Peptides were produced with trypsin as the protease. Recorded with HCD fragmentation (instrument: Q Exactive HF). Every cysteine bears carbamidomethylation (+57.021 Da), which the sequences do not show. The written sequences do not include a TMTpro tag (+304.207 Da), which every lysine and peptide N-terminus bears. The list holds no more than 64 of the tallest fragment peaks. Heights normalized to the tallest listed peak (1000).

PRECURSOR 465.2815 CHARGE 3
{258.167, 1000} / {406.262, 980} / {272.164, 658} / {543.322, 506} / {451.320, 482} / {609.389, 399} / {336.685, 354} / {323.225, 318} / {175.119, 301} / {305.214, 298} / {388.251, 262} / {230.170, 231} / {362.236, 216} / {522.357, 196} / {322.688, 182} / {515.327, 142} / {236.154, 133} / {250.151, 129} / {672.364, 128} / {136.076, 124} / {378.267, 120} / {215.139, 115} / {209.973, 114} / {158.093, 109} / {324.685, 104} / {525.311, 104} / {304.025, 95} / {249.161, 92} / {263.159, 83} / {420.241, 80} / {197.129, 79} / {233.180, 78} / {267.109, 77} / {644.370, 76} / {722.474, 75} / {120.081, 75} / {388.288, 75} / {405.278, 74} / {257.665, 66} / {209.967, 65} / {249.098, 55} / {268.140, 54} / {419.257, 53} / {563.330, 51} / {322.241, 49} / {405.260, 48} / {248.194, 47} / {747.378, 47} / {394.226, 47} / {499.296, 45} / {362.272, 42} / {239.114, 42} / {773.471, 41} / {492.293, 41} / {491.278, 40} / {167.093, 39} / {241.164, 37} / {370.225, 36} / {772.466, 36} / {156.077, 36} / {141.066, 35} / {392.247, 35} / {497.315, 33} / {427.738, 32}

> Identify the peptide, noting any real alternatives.
THEISAK, secure, 99%

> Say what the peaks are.
406.26 b1, 272.16 b2 2+, 543.32 b2, 451.32 y1, 609.39 y3, 336.69 b3 2+, 305.21 whole tag, 522.36 y2, 515.33 a2, 672.36 b3, 378.27 a1, 525.31 b2-H2O, 263.16 b2-H2O 2+, 267.11 internal HE, 644.37 a3, 722.47 y4, 249.10 internal HE-H2O, 239.11 internal HE-CO, 427.74 b5-H2O 2+